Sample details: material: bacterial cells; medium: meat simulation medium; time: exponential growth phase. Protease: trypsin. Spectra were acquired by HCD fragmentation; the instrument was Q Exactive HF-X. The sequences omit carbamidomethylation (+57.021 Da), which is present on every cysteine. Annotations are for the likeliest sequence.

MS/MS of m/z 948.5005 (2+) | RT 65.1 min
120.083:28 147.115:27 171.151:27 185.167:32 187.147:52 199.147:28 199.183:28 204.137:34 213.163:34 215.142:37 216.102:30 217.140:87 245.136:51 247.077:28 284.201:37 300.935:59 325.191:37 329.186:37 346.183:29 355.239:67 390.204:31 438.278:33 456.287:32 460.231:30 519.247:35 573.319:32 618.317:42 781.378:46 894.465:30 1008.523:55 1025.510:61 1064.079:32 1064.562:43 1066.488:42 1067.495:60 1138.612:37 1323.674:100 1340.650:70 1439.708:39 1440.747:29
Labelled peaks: {"y1 +K": 147.115, "y3 +DQ": 390.204, "y4 +E": 519.247, "y5 +V": 618.317, "y6 +Y": 781.378, "y7 +L": 894.465, "y8 +M": 1025.510, "y9 +I": 1138.612, "y11 +GQ": 1323.674, "b2 +MI": 245.136, "b3 +T": 346.183, "b4 +N": 460.231, "b5 +L": 573.319, "a2": 217.140, "ITN internal": 329.186}
Ranked matches:
1. MITNLGQIMLYVEDQK (prob. 0.90)
2. MITNIGQIMLYVEDQK (prob. 0.10)
These differ only by I and L, which have the same mass.
PTMs: none | Formula: C83H138N20O26S2 | Monoisotopic mass: 1894.9533 Da | Intensity explained: 40% | Backbone bonds with an ion: 12 of 15 | Residues the ladder does not order: M1-I2, G6-Q7, D14-Q15